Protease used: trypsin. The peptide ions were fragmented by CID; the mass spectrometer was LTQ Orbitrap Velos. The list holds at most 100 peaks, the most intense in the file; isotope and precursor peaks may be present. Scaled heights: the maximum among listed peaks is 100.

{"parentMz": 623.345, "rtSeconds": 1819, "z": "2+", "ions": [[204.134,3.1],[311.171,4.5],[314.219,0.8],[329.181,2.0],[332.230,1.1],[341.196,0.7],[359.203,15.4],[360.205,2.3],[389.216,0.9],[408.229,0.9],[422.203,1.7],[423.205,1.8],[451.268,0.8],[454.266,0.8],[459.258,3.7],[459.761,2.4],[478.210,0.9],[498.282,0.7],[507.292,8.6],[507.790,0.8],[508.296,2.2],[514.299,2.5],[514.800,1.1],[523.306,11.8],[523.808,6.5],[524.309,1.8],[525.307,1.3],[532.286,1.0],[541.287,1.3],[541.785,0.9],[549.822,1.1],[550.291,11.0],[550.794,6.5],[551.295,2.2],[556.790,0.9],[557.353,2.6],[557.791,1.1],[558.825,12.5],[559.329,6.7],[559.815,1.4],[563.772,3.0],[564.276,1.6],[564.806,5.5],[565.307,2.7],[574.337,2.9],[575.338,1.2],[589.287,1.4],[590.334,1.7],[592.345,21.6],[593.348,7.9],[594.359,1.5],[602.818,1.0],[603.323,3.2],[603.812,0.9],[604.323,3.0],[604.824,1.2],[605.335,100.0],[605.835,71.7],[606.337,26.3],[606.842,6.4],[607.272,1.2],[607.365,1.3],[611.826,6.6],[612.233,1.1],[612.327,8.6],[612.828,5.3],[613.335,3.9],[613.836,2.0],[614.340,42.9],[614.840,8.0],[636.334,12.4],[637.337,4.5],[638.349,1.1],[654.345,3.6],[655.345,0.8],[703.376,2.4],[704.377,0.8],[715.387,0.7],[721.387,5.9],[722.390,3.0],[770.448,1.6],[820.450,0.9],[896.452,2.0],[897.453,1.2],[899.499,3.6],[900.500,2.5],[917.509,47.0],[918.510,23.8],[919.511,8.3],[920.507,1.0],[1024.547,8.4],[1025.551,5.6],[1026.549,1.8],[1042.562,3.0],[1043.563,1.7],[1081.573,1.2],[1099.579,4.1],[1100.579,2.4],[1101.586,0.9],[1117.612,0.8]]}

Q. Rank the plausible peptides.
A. Q(+0.98)AKPVEPYKGK - confident

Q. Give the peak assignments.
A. 917.509: y8, 614.340: precursor-H2O²⁺, 918.510: y8+i, 592.345: y5, 558.825: y10²⁺, 636.334: b6-H2O, 523.306: y9²⁺, 550.291: b10²⁺, 507.292: b5-H2O, 1024.547: b9-H2O, 919.511: y8+2i, 614.840: precursor-H2O²⁺+i, 593.348: y5+i, 559.329: y10²⁺+i, 550.794: b10²⁺+i, 523.808: y9²⁺+i, 721.387: y6, 1025.551: b9-H2O+i, 637.337: b6-H2O+i, 311.171: b3-H2O, 1099.579: b10, 459.258: y8²⁺, 654.345: b6, 899.499: y8-H2O, 204.134: y2, 722.390: y6+i, 1042.562: b9, 514.299: y9-H2O²⁺, 900.500: y8-H2O+i, 459.761: y8²⁺+i, 1100.579: b10+i, 703.376: y6-H2O, 551.295: b10²⁺+2i, 508.296: b5-H2O+i, 329.181: b3, 896.452: b8-H2O, 1026.549: b9-H2O+2i, 524.309: y9²⁺+2i, 1043.563: b9+i, 541.287: b10-H2O²⁺, 1081.573: b10-H2O, 897.453: b8-H2O+i, 549.822: y10-H2O²⁺, 514.800: y9-H2O²⁺+i, 332.230: y3, 920.507: y8+3i, 408.229: b4-H2O, 541.785: b10-H2O²⁺+i, 389.216: int. PYK, 1101.586: b10+2i, 820.450: y7, 704.377: y6-H2O+i, 454.266: int. KPVE, 655.345: b6+i, 314.219: y3-H2O

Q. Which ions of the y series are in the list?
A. y2, y3, y5, y6, y7, y8, y9 and y10.

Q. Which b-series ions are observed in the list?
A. b3, b6, b9 and b10.